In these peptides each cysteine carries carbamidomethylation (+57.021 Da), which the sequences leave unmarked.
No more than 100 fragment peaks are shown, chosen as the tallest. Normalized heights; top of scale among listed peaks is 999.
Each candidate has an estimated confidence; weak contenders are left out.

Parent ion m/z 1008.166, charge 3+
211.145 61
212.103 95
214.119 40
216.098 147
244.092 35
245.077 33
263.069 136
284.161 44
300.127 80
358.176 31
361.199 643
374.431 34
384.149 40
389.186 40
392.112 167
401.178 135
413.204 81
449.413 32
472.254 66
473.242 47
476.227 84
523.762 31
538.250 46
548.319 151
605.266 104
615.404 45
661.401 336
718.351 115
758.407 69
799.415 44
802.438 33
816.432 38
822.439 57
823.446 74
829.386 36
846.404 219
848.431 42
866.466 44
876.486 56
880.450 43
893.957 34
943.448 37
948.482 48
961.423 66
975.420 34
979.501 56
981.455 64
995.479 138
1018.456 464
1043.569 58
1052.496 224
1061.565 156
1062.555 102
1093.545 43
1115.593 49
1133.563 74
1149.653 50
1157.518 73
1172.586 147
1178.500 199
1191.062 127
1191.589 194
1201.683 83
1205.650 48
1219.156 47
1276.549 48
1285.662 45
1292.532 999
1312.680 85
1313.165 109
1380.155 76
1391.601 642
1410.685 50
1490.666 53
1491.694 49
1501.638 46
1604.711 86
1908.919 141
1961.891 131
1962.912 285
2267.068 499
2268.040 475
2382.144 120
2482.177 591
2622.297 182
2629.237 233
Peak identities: y2 361.199; y3 476.227; y4 605.266; y5 718.351; y6 846.404; y7 961.423; y8 1018.456; y9 1178.500; y10 1292.532; y11 1391.601; y12 1490.666; y13 1604.711; y16 1961.891; y16++ 981.455; y22 2622.297; b3 300.127; b4 401.178; b9 948.482; b10 1061.565; y6-NH3 829.386; y24-NH3++ 1410.685; b4-NH3 384.149; b10-H2O 1043.569; b14-NH3++ 758.407; internal IP 211.145; internal NV 214.119; internal NT 216.098; internal DQ 244.092; internal ED 245.077; internal PLFN 472.254; internal PTVIH 548.319; internal PTVIHI 661.401
Best hit: GQNTPTVIHIPLFNVVNCGDQLEDWR
ID confidence: 0.99
Mods: only the fixed ones; Calculated monoisotopic mass: 3021.4767 Da; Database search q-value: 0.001; From protein: Si:ch73-55i23.1 (si:ch73-55i23.1, A0A0R4IGS2); Position in protein: 481-506; Stretches of unproven order: G1-N3, P5-H9, P11-F13, W25-R26

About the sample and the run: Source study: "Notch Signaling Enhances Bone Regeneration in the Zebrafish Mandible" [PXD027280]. In terms of species, the sample is from Danio rerio. Sample conditions: material: regenerating mandible tissue. Protease for the digest: trypsin. MS instrument: Q Exactive HF. Where isotope peaks gave a fragment's charge, it was converted to its singly charged m/z.